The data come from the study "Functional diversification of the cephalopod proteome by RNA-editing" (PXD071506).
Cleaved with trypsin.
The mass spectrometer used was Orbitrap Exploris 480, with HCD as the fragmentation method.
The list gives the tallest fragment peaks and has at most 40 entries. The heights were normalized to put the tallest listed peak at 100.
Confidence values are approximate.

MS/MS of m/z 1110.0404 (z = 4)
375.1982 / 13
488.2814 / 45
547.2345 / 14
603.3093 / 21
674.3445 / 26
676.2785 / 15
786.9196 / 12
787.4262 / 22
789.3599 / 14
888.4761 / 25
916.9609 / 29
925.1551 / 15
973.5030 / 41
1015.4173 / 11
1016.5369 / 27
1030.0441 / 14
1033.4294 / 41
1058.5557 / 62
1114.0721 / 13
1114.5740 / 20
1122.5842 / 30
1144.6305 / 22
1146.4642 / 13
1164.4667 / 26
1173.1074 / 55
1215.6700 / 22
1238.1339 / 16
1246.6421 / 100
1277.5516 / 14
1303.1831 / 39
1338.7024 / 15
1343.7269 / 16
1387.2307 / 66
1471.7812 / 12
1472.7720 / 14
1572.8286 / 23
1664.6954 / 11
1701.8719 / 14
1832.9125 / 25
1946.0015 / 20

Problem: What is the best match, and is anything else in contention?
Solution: TTTNEELEDMLESGNPAIFTQGIIMETQQAKQTLADIEAR [near certain, 99%]

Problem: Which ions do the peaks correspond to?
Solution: 375.1982 y3 | 488.2814 y4 | 547.2345 b5 | 603.3093 y5 | 674.3445 y6 | 676.2785 b6 | 786.9196 y14^2 | 787.4262 y7 | 789.3599 b7 | 888.4761 y8 | 916.9609 y16^2 | 925.1551 y25^3 | 973.5030 y17^2 | 1015.4173 b9-H2O | 1016.5369 y9 | 1030.0441 y18^2 | 1033.4294 b9 | 1058.5557 y19^2 | 1114.0721 y20-NH3^2 | 1114.5740 y20-NH3^2 13C | 1122.5842 y20^2 | 1144.6305 y10 | 1146.4642 b10-H2O | 1164.4667 b10 | 1173.1074 y21^2 | 1215.6700 y11 | 1238.1339 y22-NH3^2 | 1246.6421 y22^2 | 1277.5516 b11 | 1303.1831 y23^2 | 1338.7024 y24^2 | 1343.7269 y12 | 1387.2307 y25^2 | 1471.7812 y13 | 1472.7720 y27^2 | 1572.8286 y14 | 1664.6954 b15 | 1701.8719 y15 | 1832.9125 y16 | 1946.0015 y17

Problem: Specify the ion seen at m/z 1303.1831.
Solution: Ion y23^2 is the peak at m/z 1303.1831: the last 23 residues (IFTQGIIMETQQAKQTLADIEAR), charge 2+.

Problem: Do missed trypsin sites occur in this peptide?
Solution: Yes; the enzyme missed 1, after K31.